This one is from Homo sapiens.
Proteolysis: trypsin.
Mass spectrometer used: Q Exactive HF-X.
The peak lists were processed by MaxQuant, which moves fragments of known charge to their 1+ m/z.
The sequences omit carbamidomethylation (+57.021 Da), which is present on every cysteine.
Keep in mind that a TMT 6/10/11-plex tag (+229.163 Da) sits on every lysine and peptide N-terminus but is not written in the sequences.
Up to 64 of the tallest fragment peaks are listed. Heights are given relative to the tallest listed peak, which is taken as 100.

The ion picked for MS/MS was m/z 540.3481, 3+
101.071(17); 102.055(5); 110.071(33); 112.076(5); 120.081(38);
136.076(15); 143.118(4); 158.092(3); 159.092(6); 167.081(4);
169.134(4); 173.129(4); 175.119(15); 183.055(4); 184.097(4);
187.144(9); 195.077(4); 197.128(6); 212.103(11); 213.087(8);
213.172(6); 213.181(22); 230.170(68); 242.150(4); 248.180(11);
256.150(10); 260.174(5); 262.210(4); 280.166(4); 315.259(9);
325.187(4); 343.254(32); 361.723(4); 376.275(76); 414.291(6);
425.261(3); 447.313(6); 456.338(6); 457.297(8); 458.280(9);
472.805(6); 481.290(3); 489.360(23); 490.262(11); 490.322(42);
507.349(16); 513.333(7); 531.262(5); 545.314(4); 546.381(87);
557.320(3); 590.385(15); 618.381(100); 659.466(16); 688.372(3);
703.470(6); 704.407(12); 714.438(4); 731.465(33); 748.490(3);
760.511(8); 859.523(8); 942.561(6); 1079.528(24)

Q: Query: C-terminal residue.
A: Lysine (K)

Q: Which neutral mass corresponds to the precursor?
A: Result 1618.022 Da; calc: (m/z − 1.00728) × 3.

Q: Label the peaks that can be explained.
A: b3 618.38, y3 546.38, y1 376.28, cleaved tag 230.17, b2 490.32, immonium F 120.08, b4 731.47, b1 343.25, y2 489.36, immonium Q 101.07, y4 659.47, a3 590.39, a1 315.26, y5 760.51, b5 859.52, b6-H2O 942.56, a4 703.47, int. QL 242.15, b4-NH3 714.44

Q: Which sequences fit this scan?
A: {"LFQLQTLGLK": 0.99}